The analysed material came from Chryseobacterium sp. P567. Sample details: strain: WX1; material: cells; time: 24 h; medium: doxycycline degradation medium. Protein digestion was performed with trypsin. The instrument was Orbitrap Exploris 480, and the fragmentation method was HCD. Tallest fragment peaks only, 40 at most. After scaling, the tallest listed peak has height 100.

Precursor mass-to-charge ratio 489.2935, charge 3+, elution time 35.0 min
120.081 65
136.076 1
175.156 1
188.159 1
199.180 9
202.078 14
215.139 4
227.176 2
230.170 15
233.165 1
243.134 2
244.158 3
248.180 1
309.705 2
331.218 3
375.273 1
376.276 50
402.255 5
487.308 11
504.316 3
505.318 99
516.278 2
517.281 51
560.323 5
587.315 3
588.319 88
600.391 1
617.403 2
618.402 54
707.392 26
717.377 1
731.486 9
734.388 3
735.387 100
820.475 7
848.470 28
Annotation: 120.081 = Imm-F; 199.180 = int. LI-CO; 215.139 = int. IE-CO; 227.176 = int. LI; 230.170 = whole tag; 243.134 = int. IE; 244.158 = y2-H2O++; 309.705 = y3++; 331.218 = b1; 376.276 = y1; 402.255 = b2; 487.308 = y2-H2O; 505.318 = y2; 517.281 = b3; 560.323 = a4; 588.319 = b4; 600.391 = y3-H2O; 618.402 = y3; 707.392 = a5; 717.377 = b5-H2O; 731.486 = y4; 735.387 = b5; 820.475 = a6; 848.470 = b6
Possible sequences:
* [TMT6plex]-TADAFLIEK[TMT6plex] | almost certain, 99%
PTMs: a TMT 6/10/11-plex tag on the N-terminus and a TMT 6/10/11-plex tag on K9 | Monoisotopic mass: 1464.8594 Da | Matched intensity: 95% | Bonds covered: 8 of 8 | Neutral mass: 1464.859 Da | Order not fixed by the main ion series: none